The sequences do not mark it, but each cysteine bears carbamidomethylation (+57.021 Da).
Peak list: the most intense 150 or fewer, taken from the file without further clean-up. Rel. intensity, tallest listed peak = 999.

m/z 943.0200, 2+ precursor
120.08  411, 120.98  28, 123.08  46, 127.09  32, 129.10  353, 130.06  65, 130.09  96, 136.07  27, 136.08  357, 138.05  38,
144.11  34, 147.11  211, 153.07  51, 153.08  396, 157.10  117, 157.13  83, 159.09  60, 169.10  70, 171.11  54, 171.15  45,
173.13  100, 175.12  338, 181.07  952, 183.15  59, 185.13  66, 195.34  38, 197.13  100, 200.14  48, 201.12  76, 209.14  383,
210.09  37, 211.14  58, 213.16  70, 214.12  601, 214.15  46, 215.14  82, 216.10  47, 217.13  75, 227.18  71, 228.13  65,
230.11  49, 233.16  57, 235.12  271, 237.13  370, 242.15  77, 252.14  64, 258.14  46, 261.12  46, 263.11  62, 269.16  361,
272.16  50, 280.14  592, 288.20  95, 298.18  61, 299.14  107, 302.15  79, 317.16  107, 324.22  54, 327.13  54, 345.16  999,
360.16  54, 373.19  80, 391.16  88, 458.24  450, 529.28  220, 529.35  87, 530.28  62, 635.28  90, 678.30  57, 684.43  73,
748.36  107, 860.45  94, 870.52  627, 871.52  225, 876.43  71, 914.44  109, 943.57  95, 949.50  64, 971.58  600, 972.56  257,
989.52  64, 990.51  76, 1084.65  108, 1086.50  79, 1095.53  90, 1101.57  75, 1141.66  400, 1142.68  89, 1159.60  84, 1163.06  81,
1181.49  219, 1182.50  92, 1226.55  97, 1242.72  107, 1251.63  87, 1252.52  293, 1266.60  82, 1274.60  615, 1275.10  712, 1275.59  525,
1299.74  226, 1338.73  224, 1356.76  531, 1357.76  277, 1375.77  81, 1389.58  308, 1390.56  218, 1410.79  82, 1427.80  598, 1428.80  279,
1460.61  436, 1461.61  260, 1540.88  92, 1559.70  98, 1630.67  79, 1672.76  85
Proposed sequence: [+43.0058]-LGMIAGGTGITPMLQLIR
Certainty: 99%
Other possibilities: none
Modified residues: carbamylation on the N-terminus
Cleavages seen: 14 of 17
Observed mass: 1884.025 Da
Order taken from the database: P12-L14, Q15-L16
Labelled peaks:
* 129.10 = a1
* 157.10 = b1
* 175.12 = y1
* 214.12 = b2
* 216.10 = internal GGT
* 242.15 = internal IAG
* 272.16 = internal TGI
* 288.20 = y2
* 302.15 = internal GMI
* 317.16 = a3
* 345.16 = b3
* 373.19 = internal MLQ
* 458.24 = b4
* 529.28 = b5
* 529.35 = y4
* 530.28 = b5 13C
* 870.52 = y7
* 871.52 = y7 13C
* 971.58 = y8
* 1084.65 = y9
* 1141.66 = y10
* 1242.72 = y11
* 1299.74 = y12
* 1356.76 = y13
* 1357.76 = y13 13C
* 1410.79 = y14-NH3
* 1427.80 = y14
* 1428.80 = y14 13C
* 1540.88 = y15

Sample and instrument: Organism(s): Homo sapiens. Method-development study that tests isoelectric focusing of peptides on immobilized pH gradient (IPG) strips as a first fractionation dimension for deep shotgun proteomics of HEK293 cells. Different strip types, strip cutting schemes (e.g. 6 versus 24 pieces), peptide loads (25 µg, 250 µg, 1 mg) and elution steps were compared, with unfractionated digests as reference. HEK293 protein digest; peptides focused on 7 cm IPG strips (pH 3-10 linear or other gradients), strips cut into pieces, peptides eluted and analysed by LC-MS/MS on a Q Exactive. The sample: run type: fraction series; strain: HEK293; material: cells; dose: 1 mg peptide; fraction: 04. Fragmentation method: HCD.